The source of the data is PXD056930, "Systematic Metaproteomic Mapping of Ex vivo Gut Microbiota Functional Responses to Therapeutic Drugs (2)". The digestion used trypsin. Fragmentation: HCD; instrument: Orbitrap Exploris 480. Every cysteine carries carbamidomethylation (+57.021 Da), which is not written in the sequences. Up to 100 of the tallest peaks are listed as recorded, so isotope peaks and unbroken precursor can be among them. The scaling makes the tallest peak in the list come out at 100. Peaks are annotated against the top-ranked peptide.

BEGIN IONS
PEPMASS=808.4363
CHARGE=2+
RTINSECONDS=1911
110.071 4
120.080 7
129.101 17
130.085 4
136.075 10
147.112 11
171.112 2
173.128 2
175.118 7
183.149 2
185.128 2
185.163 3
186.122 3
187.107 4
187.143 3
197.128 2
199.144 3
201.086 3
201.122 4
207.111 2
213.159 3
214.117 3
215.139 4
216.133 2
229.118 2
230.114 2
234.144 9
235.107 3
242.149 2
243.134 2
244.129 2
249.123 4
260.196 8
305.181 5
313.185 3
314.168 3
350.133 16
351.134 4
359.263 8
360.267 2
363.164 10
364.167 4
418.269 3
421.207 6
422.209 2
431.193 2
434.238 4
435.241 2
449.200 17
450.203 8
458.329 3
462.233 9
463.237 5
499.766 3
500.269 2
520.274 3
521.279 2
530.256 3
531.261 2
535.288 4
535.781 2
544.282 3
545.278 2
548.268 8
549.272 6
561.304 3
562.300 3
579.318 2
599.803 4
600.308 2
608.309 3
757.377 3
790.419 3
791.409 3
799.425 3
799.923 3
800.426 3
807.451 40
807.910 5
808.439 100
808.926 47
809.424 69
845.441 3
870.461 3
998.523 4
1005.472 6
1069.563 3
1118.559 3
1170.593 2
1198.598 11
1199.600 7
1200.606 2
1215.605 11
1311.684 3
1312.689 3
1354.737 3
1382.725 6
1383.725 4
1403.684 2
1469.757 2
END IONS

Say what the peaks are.
129.10 [y1-H2O]; 130.09 [y1-NH3]; 147.11 [y1]; 216.13 [y2-H2O]; 234.14 [y2]; 305.18 [y3]; 499.77 [b9(2+)]; 500.27 [b9(2+) M+1]; 530.26 [b5]; 535.29 [b10(2+)]; 757.38 [b7]; 799.43 [prec-H2O(2+)]; 799.92 [prec-H2O(2+) M+1]; 800.43 [prec-H2O(2+) M+2]; 808.44 [prec(2+)]; 870.46 [b8]; 998.52 [b9]; 1069.56 [b10]; 1311.68 [b12]; 1312.69 [b12 M+1]; 1354.74 [a13]; 1382.73 [b13]; 1383.73 [b13 M+1]; 1469.76 [b14]

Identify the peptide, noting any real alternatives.
EKSANNLLQAIEASK [probable]; alternatively EKSANNLLQAEIASK [unlikely]

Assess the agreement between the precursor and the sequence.
Taking 808.4361 as the calculated m/z, the error equals +0.2 ppm.

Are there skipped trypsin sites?
Uncut after K2; total 1.